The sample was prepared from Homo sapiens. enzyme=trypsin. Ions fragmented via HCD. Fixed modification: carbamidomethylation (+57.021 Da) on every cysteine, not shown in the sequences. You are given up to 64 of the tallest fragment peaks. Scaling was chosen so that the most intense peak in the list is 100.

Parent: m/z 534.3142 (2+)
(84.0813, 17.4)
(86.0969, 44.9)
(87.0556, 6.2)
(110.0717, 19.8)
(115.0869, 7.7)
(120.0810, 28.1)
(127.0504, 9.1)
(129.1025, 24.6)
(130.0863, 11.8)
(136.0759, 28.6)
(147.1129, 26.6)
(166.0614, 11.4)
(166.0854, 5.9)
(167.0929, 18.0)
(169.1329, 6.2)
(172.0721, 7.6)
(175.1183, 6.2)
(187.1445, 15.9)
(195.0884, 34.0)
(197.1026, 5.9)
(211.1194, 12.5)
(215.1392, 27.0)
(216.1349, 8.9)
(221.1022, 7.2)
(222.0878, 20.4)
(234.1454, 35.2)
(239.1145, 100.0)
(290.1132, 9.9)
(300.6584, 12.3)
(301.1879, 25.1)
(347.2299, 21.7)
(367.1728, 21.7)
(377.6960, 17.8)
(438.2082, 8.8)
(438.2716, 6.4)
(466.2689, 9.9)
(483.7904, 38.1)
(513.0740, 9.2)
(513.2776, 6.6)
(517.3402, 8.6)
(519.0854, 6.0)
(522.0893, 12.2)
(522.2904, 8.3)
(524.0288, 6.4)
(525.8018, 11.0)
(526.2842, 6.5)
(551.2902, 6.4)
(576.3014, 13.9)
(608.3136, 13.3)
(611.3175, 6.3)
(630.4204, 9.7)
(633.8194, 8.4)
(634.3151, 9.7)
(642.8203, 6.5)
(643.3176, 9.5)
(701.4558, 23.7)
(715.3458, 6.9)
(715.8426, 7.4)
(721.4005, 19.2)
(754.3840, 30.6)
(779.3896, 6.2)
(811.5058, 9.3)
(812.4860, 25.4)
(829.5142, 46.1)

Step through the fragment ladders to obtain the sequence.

Precursor neutral mass is 1066.614 Da (m/z 534.3142, charge state 2+).

Here is the y series, read from the C-terminus and starting from water plus a proton (19.018):
y1 147.1129: +128.0951 = K
y2 234.1454: +87.0325 = S
y3 347.2299: +113.0845 = L/I
y5 517.3402: +170.1103 = a gap that could be A + V, or G + L/I
y6 630.4204: +113.0802 = L/I
y7 701.4558: +71.0354 = A
y8 829.5142: +128.0584 = Q
Subtract the last y ion from the whole peptide (MH+): 238.11 = a gap that could be H + T

Beginning at a proton (1.007), read the b ions from the N-terminus:
b2 239.1145: +238.1072 = a gap that could be H + T
b3 367.1728: +128.0583 = Q
b4 438.2082: +71.0354 = A
b5 551.2902: +113.0820 = L/I
b6 608.3136: +57.0234 = G
b7 721.4005: +113.0869 = L/I
Spacing between the final b ion and MH+ minus water: 328.21 = residues left unassigned

That gives [238.1072]QALGLLSK; these steps do not settle the rest. Each L may be isoleucine.

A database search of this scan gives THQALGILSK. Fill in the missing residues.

Gap 238.1072 -> TH (238.107)
Peptide mass: 1066.613 Da (calculated).

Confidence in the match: firm
Assigned peaks: y1 at 147.11, y2 at 234.15, y3 at 347.23, y5 at 517.34, y6 at 630.42, y7 at 701.46, y8 at 829.51, y9^2+ at 483.79, b2 at 239.11, b3 at 367.17, b4 at 438.21, b5 at 551.29, b6 at 608.31, b7 at 721.40, y1-H2O at 129.10, y1-NH3 at 130.09, y2-H2O at 216.13, y8-H2O at 811.51, y8-NH3 at 812.49, b2-H2O at 221.10, a2 at 211.12, prec-NH3^2+ at 525.80, imm. K-NH3 at 84.08, imm. L/I at 86.10, imm. H at 110.07